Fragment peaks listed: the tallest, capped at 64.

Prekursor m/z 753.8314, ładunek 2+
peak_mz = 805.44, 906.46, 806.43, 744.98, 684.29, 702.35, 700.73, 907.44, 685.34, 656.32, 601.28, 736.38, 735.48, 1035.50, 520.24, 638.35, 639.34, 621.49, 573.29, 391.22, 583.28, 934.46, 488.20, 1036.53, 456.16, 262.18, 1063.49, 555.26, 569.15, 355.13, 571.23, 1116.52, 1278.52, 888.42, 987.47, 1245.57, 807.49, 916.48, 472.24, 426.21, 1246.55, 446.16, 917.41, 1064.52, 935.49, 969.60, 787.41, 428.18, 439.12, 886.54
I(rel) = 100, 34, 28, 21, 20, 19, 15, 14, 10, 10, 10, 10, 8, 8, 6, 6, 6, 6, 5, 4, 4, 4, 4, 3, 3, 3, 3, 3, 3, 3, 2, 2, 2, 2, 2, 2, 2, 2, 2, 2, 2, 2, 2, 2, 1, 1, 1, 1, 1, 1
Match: LDS[Formyl]QETPSTEESR
Estimated probability: 0.55
Competing matches: LDSQET[Formyl]PSTEESR - 0.25; [Formyl]-LDSQETPSTEESR - 0.10
Protein match: SWI/SNF complex subunit SWI3 (SWI3, P32591)
Protein positions: 86-98
Precursor neutral mass: 1505.648 Da
Peak identities for the leading candidate:
  262.18 y2+
  391.22 y3+
  520.24 y4+
  621.49 y5+
  805.44 y7+
  906.46 y8+
  1035.50 y9+
  1278.52 y11+
  472.24 b4+
  601.28 b5+
  702.35 b6+
  987.47 b9+
  1116.52 b10+
  1245.57 b11+
  787.41 y7-H2O+
  888.42 y8-H2O+
  583.28 b5-H2O+
  684.29 b6-H2O+
  573.29 a5+
  744.98 precursor-H2O++
  806.43 y7+ 13C
  907.44 y8+ 13C
  1036.53 y9+ 13C
  1246.55 b11+ 13C

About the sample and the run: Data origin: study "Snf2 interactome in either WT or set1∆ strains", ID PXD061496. Taxon: Saccharomyces cerevisiae. Experimental condition: material: Snf2-GFP affinity purification; extract: GFP nanobody pull-down, in-gel trypsin digest. Protease used: trypsin. The peptides were measured on Orbitrap Fusion. The fragment scans are low resolution (about ±0.5 m/z).